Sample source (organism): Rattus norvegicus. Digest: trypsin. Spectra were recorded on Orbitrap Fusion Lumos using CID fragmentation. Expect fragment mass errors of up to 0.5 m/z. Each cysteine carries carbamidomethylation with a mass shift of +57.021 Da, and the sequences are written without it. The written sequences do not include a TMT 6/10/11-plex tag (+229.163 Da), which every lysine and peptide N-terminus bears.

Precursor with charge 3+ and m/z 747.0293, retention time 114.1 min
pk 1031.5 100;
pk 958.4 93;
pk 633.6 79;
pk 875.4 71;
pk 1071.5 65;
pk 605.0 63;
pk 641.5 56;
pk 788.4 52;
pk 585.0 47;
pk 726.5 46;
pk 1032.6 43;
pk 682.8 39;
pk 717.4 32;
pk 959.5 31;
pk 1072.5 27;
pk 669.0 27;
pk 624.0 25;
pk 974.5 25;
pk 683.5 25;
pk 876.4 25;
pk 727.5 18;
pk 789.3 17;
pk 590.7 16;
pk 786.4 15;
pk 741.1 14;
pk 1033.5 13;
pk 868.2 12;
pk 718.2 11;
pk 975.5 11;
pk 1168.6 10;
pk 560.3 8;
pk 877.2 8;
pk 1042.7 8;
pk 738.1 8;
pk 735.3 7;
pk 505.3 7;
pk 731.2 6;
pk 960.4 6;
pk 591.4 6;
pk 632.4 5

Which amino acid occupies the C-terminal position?
It is arginine (R).

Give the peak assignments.
- 505.3: y4
- 788.4: y7
- 875.4: y8
- 974.5: y9
- 1031.5: y10
- 1168.6: y11
- 585.0: y11²⁺
- 641.5: y12²⁺
- 560.3: b3
- 786.4: b5
- 958.4: b7
- 1071.5: b8
- 605.0: b9²⁺
- 633.6: b10²⁺
- 682.8: b11²⁺
- 726.5: b12²⁺
- 868.2: b15²⁺
- 632.4: y12-H2O²⁺
- 717.4: b12-H2O²⁺
- 741.1: precursor-H2O³⁺
- 789.3: y7 13C
- 876.4: y8 13C
- 959.5: b7 13C
- 975.5: y9 13C
- 1032.6: y10 13C
- 1072.5: b8 13C

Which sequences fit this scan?
CIGPEGDLHGVSPGECAVR
Estimated probability: 0.99
Alternatives: none